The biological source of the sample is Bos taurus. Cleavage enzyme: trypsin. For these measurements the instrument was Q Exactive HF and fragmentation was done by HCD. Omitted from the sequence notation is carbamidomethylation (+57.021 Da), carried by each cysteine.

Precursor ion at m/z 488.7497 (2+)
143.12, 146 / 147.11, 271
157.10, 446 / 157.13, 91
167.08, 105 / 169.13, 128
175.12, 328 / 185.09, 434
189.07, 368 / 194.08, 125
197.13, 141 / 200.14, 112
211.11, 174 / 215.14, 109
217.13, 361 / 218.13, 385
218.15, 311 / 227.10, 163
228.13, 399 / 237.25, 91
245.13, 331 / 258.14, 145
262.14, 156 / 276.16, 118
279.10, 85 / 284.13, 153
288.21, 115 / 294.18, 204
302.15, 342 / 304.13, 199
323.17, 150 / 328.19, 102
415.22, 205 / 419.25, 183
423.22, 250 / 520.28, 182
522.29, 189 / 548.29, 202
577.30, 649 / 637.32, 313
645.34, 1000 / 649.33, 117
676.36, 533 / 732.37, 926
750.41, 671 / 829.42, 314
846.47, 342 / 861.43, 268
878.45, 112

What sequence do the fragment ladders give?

A neutral mass of 975.485 Da follows from the precursor at m/z 488.7497 with charge 2+.

y series, reading in from the C-terminus, initial value water plus a proton (19.018):
y1 175.12: +156.10 = R
y2 288.21: +113.09 = L/I
y3 419.25: +131.04 = M
y4 548.29: +129.04 = E
y5 645.34: +97.05 = P
y6 732.37: +87.03 = S
y7 829.42: +97.05 = P
From: last y ion; to: whole peptide (MH+); difference: 147.07 = F

The peptide FPSPEMIR is the match, with a theoretical mass of 975.485 Da. These steps cannot tell L from I.

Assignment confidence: firm
Peak assignments: {"y1": 175.12, "y2": 288.21, "y3": 419.25, "y4": 548.29, "y5": 645.34, "y5^2": 323.17, "y6": 732.37, "y7": 829.42, "y7^2": 415.22, "b2": 245.13, "a2": 217.13}
Another precursor seems to contribute: MGIVGPEFK (2+, m/z 489.26): y1 147.11, b2 189.07, y2 294.18, b3 302.15, y3 423.22, y4 520.28, y8 846.47